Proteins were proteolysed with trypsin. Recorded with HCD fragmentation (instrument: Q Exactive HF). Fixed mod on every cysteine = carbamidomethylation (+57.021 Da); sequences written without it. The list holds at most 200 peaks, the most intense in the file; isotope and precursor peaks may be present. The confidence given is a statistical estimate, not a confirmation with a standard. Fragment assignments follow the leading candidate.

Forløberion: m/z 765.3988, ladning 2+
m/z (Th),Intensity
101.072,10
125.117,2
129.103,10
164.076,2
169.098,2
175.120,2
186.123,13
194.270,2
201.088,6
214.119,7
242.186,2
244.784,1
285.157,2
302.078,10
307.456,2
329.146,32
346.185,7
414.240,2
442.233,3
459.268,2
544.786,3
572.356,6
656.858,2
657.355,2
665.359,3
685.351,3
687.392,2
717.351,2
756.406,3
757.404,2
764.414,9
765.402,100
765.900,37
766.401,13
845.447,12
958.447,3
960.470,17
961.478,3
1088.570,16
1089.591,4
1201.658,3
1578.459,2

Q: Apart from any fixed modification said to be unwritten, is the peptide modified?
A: None.

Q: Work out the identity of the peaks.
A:
- 175.12: y1 +R
- 346.19: y3 +GN
- 459.27: y4 +I
- 572.36: y5 +I
- 845.45: y8 +GTD
- 960.47: y9 +D
- 1088.57: y10 +K
- 544.79: y10^2+
- 1201.66: y11 +I
- 665.36: y12^2+ +Q
- 201.09: b2 +AE
- 329.15: b3 +Q
- 442.23: b4 +I
- 685.35: b6 +KD
- 958.45: b9 +GTD
- 656.86: y12-NH3^2+
- 657.36: a6
- 756.41: p-H2O^2+
- 765.40: p^2+
- 242.19: internal IK
- 285.16: internal IGN
- 101.07: immonium Q
- 765.90: p^2+ isotope
- 766.40: p^2+ 2nd isotope
- 961.48: y9 isotope

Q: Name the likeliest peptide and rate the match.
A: AEQIKDGTDIIGNR (secure)

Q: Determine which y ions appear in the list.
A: y1, y3, y4, y5, y8, y9, y10, y11 and y12.

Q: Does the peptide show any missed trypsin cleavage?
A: Missed cleavages: 1; C-terminal to K5.